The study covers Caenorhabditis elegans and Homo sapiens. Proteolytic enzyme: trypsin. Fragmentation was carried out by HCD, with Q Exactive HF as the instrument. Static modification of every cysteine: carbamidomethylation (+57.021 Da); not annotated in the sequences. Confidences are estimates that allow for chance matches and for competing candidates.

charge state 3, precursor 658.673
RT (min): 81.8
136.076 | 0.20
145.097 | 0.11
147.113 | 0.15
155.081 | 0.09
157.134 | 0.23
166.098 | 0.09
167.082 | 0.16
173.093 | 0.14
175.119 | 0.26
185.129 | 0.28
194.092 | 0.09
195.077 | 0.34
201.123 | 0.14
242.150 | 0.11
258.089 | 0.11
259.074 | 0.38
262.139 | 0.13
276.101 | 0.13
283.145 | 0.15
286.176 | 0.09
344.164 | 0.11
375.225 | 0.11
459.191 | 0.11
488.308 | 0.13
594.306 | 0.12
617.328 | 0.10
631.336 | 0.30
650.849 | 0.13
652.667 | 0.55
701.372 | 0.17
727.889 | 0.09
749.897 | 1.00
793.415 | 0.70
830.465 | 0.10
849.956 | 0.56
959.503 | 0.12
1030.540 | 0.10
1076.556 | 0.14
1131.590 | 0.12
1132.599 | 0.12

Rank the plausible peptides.
QM[+15.9949]ISPTLTTPRDEELAR
Probability correct: 0.99
Other candidates: nothing close

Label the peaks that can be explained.
m/z 157.134: internal LA-CO
m/z 175.119: y1
m/z 185.129: internal LA
m/z 201.123: internal IS
m/z 258.089: b2-H2O
m/z 259.074: b2-NH3
m/z 276.101: b2
m/z 459.191: b4-NH3
m/z 594.306: y10++
m/z 617.328: y5
m/z 650.849: y11++
m/z 652.667: p-H2O+++
m/z 701.372: y12++
m/z 749.897: y13++
m/z 793.415: y14++
m/z 849.956: y15++

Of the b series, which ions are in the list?
b2.